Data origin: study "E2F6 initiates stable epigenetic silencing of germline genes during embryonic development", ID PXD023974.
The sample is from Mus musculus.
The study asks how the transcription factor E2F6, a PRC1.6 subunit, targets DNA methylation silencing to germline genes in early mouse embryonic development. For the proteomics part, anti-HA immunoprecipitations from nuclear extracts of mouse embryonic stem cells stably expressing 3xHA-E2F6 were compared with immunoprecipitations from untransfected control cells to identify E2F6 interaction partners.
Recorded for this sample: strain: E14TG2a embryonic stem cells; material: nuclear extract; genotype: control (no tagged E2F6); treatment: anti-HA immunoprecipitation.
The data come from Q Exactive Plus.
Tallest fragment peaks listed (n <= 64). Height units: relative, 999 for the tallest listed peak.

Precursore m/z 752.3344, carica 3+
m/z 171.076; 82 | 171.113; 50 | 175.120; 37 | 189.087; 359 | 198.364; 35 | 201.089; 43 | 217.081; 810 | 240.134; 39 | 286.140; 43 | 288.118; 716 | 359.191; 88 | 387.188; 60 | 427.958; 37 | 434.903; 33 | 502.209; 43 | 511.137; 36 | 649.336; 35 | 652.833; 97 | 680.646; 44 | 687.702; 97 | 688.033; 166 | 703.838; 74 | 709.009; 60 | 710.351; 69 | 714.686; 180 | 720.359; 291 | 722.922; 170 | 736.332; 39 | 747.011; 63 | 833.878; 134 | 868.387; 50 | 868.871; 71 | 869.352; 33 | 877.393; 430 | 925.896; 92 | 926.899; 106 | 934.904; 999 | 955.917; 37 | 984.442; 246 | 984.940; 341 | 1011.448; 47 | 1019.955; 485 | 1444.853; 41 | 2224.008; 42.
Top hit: unassigned
Precursor neutral mass: 2253.981 Da